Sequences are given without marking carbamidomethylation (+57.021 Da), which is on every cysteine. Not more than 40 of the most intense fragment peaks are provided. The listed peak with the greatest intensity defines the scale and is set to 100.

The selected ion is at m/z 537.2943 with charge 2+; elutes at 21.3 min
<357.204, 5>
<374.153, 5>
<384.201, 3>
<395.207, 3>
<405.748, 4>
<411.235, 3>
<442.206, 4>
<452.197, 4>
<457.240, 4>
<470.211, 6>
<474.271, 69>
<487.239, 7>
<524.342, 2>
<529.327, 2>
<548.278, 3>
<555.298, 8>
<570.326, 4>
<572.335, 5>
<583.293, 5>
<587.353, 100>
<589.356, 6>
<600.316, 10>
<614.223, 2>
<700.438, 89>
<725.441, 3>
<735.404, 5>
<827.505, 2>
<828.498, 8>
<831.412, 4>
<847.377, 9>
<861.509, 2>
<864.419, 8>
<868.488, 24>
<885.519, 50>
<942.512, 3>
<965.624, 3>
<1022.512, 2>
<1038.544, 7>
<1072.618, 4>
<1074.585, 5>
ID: GMGQILPTTR [0.99]
Elemental formula: C45H80N14O14S; Calculated monoisotopic mass: 1072.5699 Da; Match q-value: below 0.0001; Order not fixed by the main ion series: G1-M2, P7-R10
Fragment ions:
474.27 → y4
587.35 → y5
700.44 → y6
828.50 → y7
885.52 → y8
374.15 → b4
487.24 → b5
600.32 → b6
457.24 → y4-NH3
570.33 → y5-NH3
405.75 → y7-H2O++
868.49 → y8-NH3
470.21 → b5-NH3
583.29 → b6-NH3

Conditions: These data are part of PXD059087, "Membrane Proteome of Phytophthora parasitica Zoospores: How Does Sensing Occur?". This one is from Phytophthora nicotianae. Conditions of this sample: material: zoospore flagella membrane fraction; time: zoospore stage; medium: V8 liquid medium, then 2% water agar for 7 days, zoospores released in water; extract: membrane-enriched (Mem-PER), SDS-PAGE gel band in-gel tryptic digest. Digestion enzyme: trypsin. Instrument | timsTOF Pro.